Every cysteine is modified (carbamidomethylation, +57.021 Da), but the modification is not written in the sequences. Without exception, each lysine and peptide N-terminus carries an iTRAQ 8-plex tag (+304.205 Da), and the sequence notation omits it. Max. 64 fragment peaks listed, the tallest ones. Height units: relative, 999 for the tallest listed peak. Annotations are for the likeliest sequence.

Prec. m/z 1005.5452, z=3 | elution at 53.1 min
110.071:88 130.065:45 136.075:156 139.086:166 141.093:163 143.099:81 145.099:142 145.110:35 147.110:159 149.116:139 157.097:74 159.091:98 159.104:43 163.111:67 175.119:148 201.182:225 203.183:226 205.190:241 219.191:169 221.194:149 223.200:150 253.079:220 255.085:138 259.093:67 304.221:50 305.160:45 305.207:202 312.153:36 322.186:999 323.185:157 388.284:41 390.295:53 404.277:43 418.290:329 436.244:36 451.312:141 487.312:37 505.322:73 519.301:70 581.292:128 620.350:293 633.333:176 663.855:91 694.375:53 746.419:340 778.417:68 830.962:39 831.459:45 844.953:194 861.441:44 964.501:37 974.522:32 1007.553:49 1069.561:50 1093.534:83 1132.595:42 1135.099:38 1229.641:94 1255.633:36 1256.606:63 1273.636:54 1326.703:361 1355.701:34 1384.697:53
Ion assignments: 175.119 is y1, 322.186 is y2, 633.333 is y5, 746.419 is y6, 861.441 is y7, 974.522 is y8, 1132.595 is y10, 1229.641 is y11, 1326.703 is y12, 663.855 is y12²⁺, 1255.633 is y19²⁺, 418.290 is b1, 505.322 is b2, 620.350 is b3, 778.417 is b5, 964.501 is b6, 1093.534 is b7, 1256.606 is b8, 844.953 is b9²⁺, 1135.099 is b15²⁺, 305.160 is y2-NH3, 487.312 is b2-H2O, 390.295 is a1, 312.153 is internal PVD, 581.292 is internal PPSALD, 136.075 is imm. Y, 159.091 is imm. W
Best hit: LSN[Deamidated]GTWEYKPPSALDIPVDFR
Chance of being right: 0.99
Also possible: none in contention
Elemental formula: C125[13C]14H212N32[15N]2O40 | Theoretical neutral mass: 3013.6010 Da | Precursor error: +4.2 ppm | Explained intensity: 51% | Measured neutral mass: 3013.614 Da | Order not shown by the fragments: G4-T5, S12-A13, P17-D19

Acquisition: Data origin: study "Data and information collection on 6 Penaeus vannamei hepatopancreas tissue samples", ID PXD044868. The biological source of the sample is Penaeus vannamei. Sample conditions: material: hepatopancreas; treatment: white spot syndrome virus infection; time: 12 h post infection. The digestion used trypsin. Data acquired on Q Exactive HF.